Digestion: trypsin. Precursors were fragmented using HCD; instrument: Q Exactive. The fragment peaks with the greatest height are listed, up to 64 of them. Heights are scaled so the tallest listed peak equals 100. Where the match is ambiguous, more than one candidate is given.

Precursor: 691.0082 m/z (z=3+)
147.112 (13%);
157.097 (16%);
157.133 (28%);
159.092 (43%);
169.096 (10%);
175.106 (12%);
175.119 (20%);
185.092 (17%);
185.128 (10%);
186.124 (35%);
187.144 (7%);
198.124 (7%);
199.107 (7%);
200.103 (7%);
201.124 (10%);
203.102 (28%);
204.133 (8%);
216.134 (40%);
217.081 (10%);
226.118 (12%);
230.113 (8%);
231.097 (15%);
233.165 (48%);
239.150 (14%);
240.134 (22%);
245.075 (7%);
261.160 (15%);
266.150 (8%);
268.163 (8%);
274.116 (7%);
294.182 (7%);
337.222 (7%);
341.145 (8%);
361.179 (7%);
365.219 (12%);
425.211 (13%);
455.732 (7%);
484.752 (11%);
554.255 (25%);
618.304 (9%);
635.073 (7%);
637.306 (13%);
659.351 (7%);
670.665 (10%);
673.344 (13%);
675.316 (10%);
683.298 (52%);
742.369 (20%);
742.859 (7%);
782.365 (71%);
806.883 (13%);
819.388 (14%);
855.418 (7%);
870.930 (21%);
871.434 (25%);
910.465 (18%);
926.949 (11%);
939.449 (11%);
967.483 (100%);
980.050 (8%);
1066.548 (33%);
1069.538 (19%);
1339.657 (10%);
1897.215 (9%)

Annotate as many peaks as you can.
175.119  y1 +R
425.211  y3 +YS
910.465  y7
455.732  y7 2+
967.483  y8 +G
1066.548  y9 +V
1339.657  y11 +SW
742.369  y13 2+ +GS
806.883  y14 2+ +E
870.930  y15 2+ +K
203.102  b2 +TT
819.388  b8
618.304  y10-NH3 2+
185.092  b2-H2O
175.106  a2
159.092  W immonium
871.434  y15 2+ isotope

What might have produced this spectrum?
{"TTQKEGSSWVGEVEKYSR": "98%"}

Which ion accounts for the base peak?
The signal at m/z 967.483 corresponds to y8, namely the last 8 residues (GEVEKYSR), charge 1+.